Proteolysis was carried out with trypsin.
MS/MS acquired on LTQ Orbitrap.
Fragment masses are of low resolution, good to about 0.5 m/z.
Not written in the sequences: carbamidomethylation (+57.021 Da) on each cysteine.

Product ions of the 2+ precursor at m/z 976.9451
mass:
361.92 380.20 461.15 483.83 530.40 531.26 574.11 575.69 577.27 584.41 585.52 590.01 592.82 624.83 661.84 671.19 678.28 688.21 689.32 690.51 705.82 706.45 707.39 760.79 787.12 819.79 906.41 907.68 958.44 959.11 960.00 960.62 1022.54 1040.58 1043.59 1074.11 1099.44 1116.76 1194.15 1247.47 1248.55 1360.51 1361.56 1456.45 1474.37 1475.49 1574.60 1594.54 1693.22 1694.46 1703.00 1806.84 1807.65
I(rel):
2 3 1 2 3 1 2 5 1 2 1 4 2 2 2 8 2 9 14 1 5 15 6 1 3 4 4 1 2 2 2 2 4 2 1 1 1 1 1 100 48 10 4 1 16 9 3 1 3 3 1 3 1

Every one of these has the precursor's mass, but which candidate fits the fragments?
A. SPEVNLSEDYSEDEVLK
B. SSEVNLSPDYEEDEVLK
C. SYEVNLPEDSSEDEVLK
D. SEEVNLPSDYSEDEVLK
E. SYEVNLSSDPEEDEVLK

C - SYEVNLPEDSSEDEVLK.

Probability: 99%
Peaks accounted for: 906.41 y8; 575.69 y10²⁺ +ED; 1247.47 y11 +P; 1360.51 y12 +L; 1474.37 y13 +N; 380.20 b3 +SYE; 706.45 b6 +VNL; 1806.84 b16; 688.21 b6-H2O; 689.32 b6-NH3; 690.51 b6-NH3+i; 707.39 b6+i; 1248.55 y11+i; 1361.56 y12+i; 1475.49 y13+i; 1807.65 b16+i